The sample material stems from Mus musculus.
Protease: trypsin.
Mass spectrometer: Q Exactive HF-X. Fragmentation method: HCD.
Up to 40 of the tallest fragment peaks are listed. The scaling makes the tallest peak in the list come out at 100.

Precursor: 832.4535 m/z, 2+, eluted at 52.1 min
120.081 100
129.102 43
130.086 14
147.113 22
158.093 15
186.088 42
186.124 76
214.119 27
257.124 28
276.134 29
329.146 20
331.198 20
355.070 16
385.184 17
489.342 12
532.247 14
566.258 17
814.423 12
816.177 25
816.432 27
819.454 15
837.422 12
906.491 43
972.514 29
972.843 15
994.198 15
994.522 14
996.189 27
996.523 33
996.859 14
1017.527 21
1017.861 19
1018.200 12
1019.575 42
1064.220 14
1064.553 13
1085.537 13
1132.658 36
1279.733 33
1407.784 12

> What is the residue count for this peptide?
The peptide has 15 residues.

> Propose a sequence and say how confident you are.
NAAQFLLSTNDKTIK (confidence 0.99)

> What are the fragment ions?
120.081 = imm. F; 129.102 = y(1)-H2O; 130.086 = y(1)-NH3; 147.113 = y(1); 158.093 = a(2); 186.088 = b(2); 257.124 = b(3); 276.134 = QF internal; 385.184 = b(4); 489.342 = y(4); 532.247 = b(5); 819.454 = y(7); 906.491 = y(8); 1019.575 = y(9); 1132.658 = y(10); 1279.733 = y(11); 1407.784 = y(12)

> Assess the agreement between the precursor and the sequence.
The theoretical value, m/z 832.4543, yields a relative error of -1.0 ppm.

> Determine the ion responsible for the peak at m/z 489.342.
That's y(4) at m/z 489.342, in other words the last 4 residues (KTIK), charge 1+.

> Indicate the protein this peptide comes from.
Serine/threonine-protein phosphatase 2A 55 kDa regulatory subunit B alpha isoform (Ppp2r2a, Q6P1F6), residues 106 to 120.

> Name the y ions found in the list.
y1, y4, y7, y8, y9, y10, y11 and y12.